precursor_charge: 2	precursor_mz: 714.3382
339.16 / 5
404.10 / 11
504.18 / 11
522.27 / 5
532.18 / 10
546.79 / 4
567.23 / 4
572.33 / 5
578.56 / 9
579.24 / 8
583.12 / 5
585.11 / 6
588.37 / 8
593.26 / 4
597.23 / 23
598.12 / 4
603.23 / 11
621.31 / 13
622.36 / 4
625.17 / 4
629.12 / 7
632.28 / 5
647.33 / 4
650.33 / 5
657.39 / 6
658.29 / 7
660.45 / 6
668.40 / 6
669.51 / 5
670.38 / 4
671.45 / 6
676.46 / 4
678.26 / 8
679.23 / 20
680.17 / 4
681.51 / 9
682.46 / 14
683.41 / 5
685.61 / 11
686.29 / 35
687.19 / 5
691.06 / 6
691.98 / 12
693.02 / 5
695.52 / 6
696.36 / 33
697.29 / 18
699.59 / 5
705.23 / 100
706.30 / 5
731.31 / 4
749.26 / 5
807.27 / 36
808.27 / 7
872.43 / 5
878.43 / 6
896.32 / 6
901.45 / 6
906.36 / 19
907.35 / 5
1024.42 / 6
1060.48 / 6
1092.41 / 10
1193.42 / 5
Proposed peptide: SFTWVQFQNDR
Reliability: very strong
Modifications: none
Mass error: -0.8 ppm
Share of listed intensity explained: 51%
Measured neutral mass: 1426.662 Da
Residues the ladder does not order: S1-F2, N9-R11
Peaks accounted for: y(3) at 404.10, y(4) at 532.18, y(5) at 679.23, y(6) at 807.27, y(7) at 906.36, y(8) at 1092.41, y(8)^2 at 546.79, y(9) at 1193.42, y(9)^2 at 597.23, b(4) at 522.27, b(5) at 621.31, b(6) at 749.26, b(7) at 896.32, b(8) at 1024.42, b(4)-H2O at 504.18, b(5)-H2O at 603.23, b(6)-H2O at 731.31, b(7)-H2O at 878.43, a(5) at 593.26, p-H2O^2 at 705.23, b(5)+i at 622.36, y(5)+i at 680.17, y(6)+i at 808.27, y(7)+i at 907.35

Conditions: The sample: run type: standard; material: synthetic tryptic peptide pool. The instrument in this experiment was Orbitrap Fusion ETD; ions were fragmented by CID. Fragment masses are of low resolution, good to about 0.5 m/z. Sample: chemically synthesised peptides.